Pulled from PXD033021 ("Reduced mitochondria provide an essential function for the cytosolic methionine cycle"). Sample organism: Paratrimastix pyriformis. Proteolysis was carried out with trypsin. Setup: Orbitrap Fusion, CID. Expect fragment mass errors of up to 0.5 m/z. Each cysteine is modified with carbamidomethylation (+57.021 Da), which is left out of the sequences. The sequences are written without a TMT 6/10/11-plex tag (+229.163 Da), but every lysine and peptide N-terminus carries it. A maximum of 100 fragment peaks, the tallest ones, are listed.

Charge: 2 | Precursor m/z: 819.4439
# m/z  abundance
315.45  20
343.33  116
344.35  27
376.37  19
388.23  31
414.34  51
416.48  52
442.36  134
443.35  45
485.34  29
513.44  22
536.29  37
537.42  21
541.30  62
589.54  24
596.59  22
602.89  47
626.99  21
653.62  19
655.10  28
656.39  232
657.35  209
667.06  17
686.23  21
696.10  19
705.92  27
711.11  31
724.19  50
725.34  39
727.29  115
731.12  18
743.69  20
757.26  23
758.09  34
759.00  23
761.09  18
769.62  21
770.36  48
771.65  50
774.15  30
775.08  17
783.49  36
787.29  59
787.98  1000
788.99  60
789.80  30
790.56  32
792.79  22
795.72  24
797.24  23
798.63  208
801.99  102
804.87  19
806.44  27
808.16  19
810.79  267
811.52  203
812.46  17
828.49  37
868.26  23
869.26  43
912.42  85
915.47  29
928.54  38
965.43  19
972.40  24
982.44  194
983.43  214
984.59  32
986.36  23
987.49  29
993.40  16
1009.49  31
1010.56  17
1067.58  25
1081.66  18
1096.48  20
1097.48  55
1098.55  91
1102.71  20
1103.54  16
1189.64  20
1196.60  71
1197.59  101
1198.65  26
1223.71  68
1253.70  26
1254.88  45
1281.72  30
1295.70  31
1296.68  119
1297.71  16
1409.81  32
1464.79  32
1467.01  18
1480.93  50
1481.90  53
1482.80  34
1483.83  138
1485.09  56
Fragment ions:
- 343.33: b1
- 414.34: a2
- 442.36: b2
- 443.35: b2 isotope
- 513.44: a3
- 536.29: y2
- 656.39: b4
- 811.52: y5
- 812.46: y5 isotope
- 982.44: y7
- 1097.48: y8
- 1196.60: y9
- 1295.70: y10
Leading candidate: LVVDNGSGMCK
Conf.: 99%
Not ruled out: nothing close
Modifications: only the fixed ones
Chemical formula: C63[13C]8H122N16[15N]2O21S2
Explained intensity: 20%
Backbone bonds with an ion: 6 of 10
Species: Paratrimastix pyriformis
Stretches of unproven order: N5-G6, S7-M9, C10-K11